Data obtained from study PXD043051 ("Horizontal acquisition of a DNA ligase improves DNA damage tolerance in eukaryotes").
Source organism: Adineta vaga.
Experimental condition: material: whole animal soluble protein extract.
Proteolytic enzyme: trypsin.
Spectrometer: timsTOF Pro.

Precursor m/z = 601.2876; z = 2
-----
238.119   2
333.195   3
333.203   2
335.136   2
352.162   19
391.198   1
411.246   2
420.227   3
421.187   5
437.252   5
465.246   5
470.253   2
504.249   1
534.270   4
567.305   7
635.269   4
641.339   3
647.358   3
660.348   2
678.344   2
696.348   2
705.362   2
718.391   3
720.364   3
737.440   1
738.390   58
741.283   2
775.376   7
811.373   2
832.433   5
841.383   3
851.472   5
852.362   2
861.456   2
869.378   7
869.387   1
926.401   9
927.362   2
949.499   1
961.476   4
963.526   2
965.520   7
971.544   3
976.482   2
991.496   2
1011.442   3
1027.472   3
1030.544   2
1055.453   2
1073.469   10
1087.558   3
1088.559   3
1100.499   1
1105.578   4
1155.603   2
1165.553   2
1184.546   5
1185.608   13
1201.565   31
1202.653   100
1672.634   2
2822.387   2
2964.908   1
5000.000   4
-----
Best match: KFDDEPHWK
P(correct): 0.90
Modified residues: none
Formula: C56H76N14O16
Precursor error: +3.6 ppm
Intensity explained: 21%
Backbone bonds with an ion: 8 of 8
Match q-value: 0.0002
Peak labels:
-----
238.119   2 (none)
333.195   3 (y2)
333.203   2 (none)
335.136   2 (none)
352.162   19 (none)
391.198   1 (b3)
411.246   2 (none)
420.227   3 (none)
421.187   5 (none)
437.252   5 (none)
465.246   5 (none)
470.253   2 (y3)
504.249   1 (none)
534.270   4 (none)
567.305   7 (y4)
635.269   4 (b5)
641.339   3 (none)
647.358   3 (none)
660.348   2 (none)
678.344   2 (none)
696.348   2 (y5)
705.362   2 (none)
718.391   3 (none)
720.364   3 (none)
737.440   1 (none)
738.390   58 (none)
741.283   2 (none)
775.376   7 (none)
811.373   2 (y6)
832.433   5 (none)
841.383   3 (a7)
851.472   5 (none)
852.362   2 (b7-NH3)
861.456   2 (none)
869.378   7 (b7)
869.387   1 (none)
926.401   9 (y7)
927.362   2 (none)
949.499   1 (none)
961.476   4 (none)
963.526   2 (none)
965.520   7 (none)
971.544   3 (none)
976.482   2 (none)
991.496   2 (none)
1011.442   3 (none)
1027.472   3 (none)
1030.544   2 (none)
1055.453   2 (b8)
1073.469   10 (y8)
1087.558   3 (none)
1088.559   3 (none)
1100.499   1 (none)
1105.578   4 (none)
1155.603   2 (none)
1165.553   2 (none)
1184.546   5 (none)
1185.608   13 (none)
1201.565   31 (precursor)
1202.653   100 (none)
1672.634   2 (none)
2822.387   2 (none)
2964.908   1 (none)
5000.000   4 (none)
-----